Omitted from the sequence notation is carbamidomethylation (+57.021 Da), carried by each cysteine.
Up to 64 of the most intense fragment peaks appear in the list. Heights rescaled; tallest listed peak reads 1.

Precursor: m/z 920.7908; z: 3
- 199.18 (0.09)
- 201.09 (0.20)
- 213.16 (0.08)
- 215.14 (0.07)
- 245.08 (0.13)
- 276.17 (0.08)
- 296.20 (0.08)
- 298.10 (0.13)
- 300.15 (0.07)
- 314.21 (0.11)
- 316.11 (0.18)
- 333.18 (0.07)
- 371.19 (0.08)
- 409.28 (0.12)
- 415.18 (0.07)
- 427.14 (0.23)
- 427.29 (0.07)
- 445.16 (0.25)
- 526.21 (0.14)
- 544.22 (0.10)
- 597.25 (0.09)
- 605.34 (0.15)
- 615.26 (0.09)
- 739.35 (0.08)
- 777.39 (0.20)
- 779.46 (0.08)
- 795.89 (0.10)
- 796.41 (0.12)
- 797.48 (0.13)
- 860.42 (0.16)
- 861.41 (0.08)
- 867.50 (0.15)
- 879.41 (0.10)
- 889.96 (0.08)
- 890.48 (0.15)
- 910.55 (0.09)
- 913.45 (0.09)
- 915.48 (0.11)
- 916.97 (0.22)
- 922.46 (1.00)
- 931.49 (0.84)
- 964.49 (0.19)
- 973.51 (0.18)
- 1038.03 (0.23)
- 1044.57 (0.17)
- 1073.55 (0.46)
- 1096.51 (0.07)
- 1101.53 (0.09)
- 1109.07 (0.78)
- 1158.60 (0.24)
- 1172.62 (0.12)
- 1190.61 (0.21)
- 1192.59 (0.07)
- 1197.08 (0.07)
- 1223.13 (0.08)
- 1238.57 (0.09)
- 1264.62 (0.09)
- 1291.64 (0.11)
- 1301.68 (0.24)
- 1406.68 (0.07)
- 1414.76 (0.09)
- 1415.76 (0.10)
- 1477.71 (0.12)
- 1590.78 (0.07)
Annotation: 276.17 -> y2, 1190.61 -> y11, 1291.64 -> y12, 1406.68 -> y13, 1477.71 -> y14, 739.35 -> y14²⁺, 1590.78 -> y15, 795.89 -> y15²⁺, 860.42 -> y16²⁺, 916.97 -> y17²⁺, 973.51 -> y18²⁺, 1038.03 -> y19²⁺, 1073.55 -> y20²⁺, 1109.07 -> y21²⁺, 1158.60 -> y22²⁺, 1223.13 -> y23²⁺, 245.08 -> b2, 316.11 -> b3, 445.16 -> b4, 544.22 -> b5, 615.26 -> b6, 931.49 -> y8-H2O, 964.49 -> y18-H2O²⁺, 298.10 -> b3-H2O, 427.14 -> b4-H2O, 526.21 -> b5-H2O, 597.25 -> b6-H2O, 201.09 -> AQ(deam) internal, 300.15 -> AQ(deam)V internal, 371.19 -> AQ(deam)VA internal, 415.18 -> DAQ(deam)V internal
Candidate: EDAQ(deam)VAAEILEIADTPSGDKTSLETR 99%
Monoisotopic mass: 2759.3349 Da
Share of listed intensity explained: 58%
Bonds covered: 15 of 25
Protein: Annexin A6 (ANXA6, P08133)
Residues: 521-546
Neutral mass: 2759.351 Da
Stretches of unproven order: E1-D2, P16-E24, T25-R26

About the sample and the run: Material from Homo sapiens was analysed. The sample: material: glioblastoma cell line cells. The technique used to fragment the peptides was HCD.